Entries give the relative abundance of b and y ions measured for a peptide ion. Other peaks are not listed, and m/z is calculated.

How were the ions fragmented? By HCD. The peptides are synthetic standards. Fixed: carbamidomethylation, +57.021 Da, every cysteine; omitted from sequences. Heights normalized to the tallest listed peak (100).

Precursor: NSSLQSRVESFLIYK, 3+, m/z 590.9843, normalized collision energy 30
147.113	18	y1
202.082	32	b2
289.114	3	b3
310.176	45	y2
423.260	9	y3
536.344	4	y4
577.832	5	y9^2+
621.348	39	y10^2+
683.413	2	y5
685.377	68	y11^2+
741.919	58	y12^2+
770.445	11	y6
785.435	100	y13^2+
828.951	41	y14^2+
899.487	3	y7
998.556	2	y8

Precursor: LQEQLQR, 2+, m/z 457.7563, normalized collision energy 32
175.119	35	y1
242.150	20	b2
303.178	18	y2
371.193	5	b3
416.262	19	y3
544.320	25	y4
673.363	100	y5
801.421	26	y6

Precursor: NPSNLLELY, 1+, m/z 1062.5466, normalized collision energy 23
212.103	2	b2
299.135	2	b3
413.178	10	b4
526.262	40	b5
537.292	1	y4
639.346	57	b6
650.376	2	y5
764.419	4	y6
768.389	87	b7
851.451	2	y7
881.473	100	b8
948.504	16	y8

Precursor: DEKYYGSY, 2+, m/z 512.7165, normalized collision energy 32
182.081	100	y1
245.077	9	b2
269.113	31	y2
326.135	2	y3
373.172	7	b3
489.198	3	y4
536.235	14	b4
699.298	8	b5
756.320	10	b6
780.356	19	y6
843.352	7	b7

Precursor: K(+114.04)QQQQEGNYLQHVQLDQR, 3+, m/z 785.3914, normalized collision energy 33
175.119	7	y1
303.178	100	y2
371.204	16	b2
378.193	1	b5^2+
418.204	8	y3
448.241	11	y7^2+
499.262	12	b3
512.270	2	y8^2+
528.247	2	b8^2+
531.289	11	y4
568.812	4	y9^2+
609.779	5	b9^2+
627.321	5	b4
650.344	4	y10^2+
659.347	40	y5
707.365	2	y11^2+
735.876	12	y12^2+
755.379	4	b5
758.416	35	y6
798.879	2	b12^2+
800.397	9	y13^2+
864.427	6	y14^2+
884.422	3	b6
895.474	48	y7
912.443	2	b14^2+
928.456	4	y15^2+
941.444	3	b7
992.485	9	y16^2+
1023.533	26	y8
1026.498	3	b16^2+
1055.486	5	b8
1056.515	3	y17^2+
1136.617	13	y9
1218.550	2	b9
1299.680	4	y10
1331.634	2	b10
1413.723	2	y11
1459.692	2	b11
1470.745	4	y12
1599.787	3	y13
1727.846	1	y14

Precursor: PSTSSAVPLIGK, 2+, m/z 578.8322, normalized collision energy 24
147.113	24	y1
185.092	46	b2
204.134	42	y2
286.140	23	b3
317.218	14	y3
460.204	16	b5
527.355	92	y5
531.241	17	b6
626.424	36	y6
630.309	37	b7
697.461	40	y7
784.493	43	y8
840.446	12	b9
871.525	56	y9
953.530	27	b10
972.572	100	y10
1059.604	76	y11

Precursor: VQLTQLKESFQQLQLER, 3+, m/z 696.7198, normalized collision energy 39
175.119	45	y1
228.134	100	b2
304.162	16	y2
341.218	11	b3
417.246	25	y3
442.266	3	b4
545.304	35	y4
570.325	2	b5
658.388	41	y5
683.409	1	b6
703.375	7	y11^2+
759.917	2	y12^2+
786.447	33	y6
874.471	2	y14^2+
914.505	20	y7
931.013	1	y15^2+
940.546	1	b8
1027.578	2	b9
1061.574	14	y8
1148.606	35	y9
1277.648	37	y10
1405.743	20	y11
1518.828	7	y12
1646.886	1	y13

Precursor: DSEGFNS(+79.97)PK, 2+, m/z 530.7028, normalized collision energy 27
147.113	14	y1
203.066	25	b2
244.166	12	y2
332.109	5	b3
336.641	2	y5^2+
389.130	4	b4
411.164	8	y3
429.673	2	y7^2+
525.207	15	y4
536.199	2	b5
672.275	18	y5
729.297	100	y6
858.339	21	y7

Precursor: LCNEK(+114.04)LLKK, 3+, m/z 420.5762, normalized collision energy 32
147.113	55	y1
274.122	22	b2
275.208	49	y2
372.261	4	y5^2+
388.165	3	b3
388.292	30	y3
436.782	10	y6^2+
493.803	34	y7^2+
501.376	30	y4
517.208	7	b4
573.819	100	y8^2+
743.514	21	y5
759.345	12	b5
985.514	1	b7
986.599	6	y7

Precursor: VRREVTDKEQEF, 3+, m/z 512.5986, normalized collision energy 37
166.086	17	y1
271.164	3	b4^2+
371.222	2	b6^2+
412.278	2	b3
428.735	100	b7^2+
492.783	12	b8^2+
557.304	13	b9^2+
621.333	14	b10^2+
685.855	5	b11^2+
856.464	4	b7

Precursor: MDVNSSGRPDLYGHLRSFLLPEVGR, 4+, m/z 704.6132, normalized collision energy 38
175.119	92	y1
232.140	11	y2
247.075	100	b2
279.156	8	y5^2+
331.209	49	y3
346.143	11	b3
460.251	11	y4
557.304	63	y5
670.388	17	y6
740.923	19	y13^2+
757.078	15	y20^3+
783.472	9	y7
786.089	39	y21^3+
822.454	12	y14^2+
824.103	92	y22^3+
857.126	81	y23^3+
878.996	60	y15^2+
895.468	64	y24^3+
985.036	40	y17^2+
1017.573	19	y9
1178.630	8	y21^2+

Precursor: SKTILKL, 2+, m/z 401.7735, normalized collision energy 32
132.102	38	y1
216.134	71	b2
260.197	100	y2
317.182	18	b3
358.257	8	y6^2+
373.281	49	y3
430.266	23	b4
486.365	16	y4
543.350	12	b5
587.413	62	y5
671.445	6	b6

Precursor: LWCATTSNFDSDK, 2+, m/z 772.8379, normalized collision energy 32
147.113	7	y1
262.140	5	y2
300.171	76	b2
349.172	22	y3
457.199	2	y8^2+
460.201	23	b3
464.199	21	y4
531.238	1	b4
611.267	22	y5
623.256	3	y11^2+
725.310	19	y6
812.342	35	y7
913.390	41	y8
1014.437	64	y9
1085.475	68	y10
1245.505	100	y11
1431.584	4	y12